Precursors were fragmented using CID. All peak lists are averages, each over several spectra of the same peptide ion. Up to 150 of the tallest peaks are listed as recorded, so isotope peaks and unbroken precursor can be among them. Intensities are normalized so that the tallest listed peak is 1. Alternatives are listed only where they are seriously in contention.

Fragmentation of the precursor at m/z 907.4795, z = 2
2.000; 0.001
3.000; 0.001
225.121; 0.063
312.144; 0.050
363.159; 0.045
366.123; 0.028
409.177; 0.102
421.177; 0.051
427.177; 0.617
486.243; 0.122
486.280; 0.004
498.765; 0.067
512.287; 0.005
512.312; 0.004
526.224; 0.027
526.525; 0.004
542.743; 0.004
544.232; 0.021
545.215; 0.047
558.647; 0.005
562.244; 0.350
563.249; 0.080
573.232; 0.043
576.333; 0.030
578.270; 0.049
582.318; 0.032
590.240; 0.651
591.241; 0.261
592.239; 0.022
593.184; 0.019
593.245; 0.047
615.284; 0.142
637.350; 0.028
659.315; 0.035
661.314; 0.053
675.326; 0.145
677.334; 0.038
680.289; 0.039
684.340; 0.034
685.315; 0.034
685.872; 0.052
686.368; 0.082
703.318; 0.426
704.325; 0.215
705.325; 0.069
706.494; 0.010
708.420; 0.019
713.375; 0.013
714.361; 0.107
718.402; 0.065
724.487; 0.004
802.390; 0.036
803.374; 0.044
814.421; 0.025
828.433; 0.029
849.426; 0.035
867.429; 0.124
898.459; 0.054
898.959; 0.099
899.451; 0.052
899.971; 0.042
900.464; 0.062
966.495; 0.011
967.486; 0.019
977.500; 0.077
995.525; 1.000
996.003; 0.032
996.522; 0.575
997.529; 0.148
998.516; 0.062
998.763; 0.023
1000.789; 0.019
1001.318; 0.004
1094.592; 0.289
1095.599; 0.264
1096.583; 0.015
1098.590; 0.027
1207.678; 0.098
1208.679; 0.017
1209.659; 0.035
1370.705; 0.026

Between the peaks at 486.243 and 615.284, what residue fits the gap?
It works out to 129.041, which fits glutamate (E) (residue mass 129.043).

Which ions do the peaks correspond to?
486.243 y(4), 615.284 y(5) +E, 714.361 y(6) +V, 898.459 y(8) +AL, 995.525 y(9) +P, 1094.592 y(10) +V, 1207.678 y(11) +I, 685.872 y(12)++ +Y, 977.500 y(9)-H2O, 225.121 b(2)-NH3, 427.177 b(4)-NH3, 590.240 b(5)-NH3, 703.318 b(6)-NH3, 802.390 b(7)-NH3, 898.959 precursor-NH3++, 366.123 SDY internal, 591.241 b(5)-NH3 isotope, 592.239 b(5)-NH3 2nd isotope, 686.368 y(12)++ isotope, 704.325 b(6)-NH3 isotope, 705.325 b(6)-NH3 2nd isotope, 899.451 precursor-NH3++ isotope, 996.522 y(9) isotope, 997.529 y(9) 2nd isotope, 998.516 y(9) 3rd isotope, 1095.599 y(10) isotope, 1208.679 y(11) isotope

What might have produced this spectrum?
{"QLSDYIVPALVEAMHK": "99%"}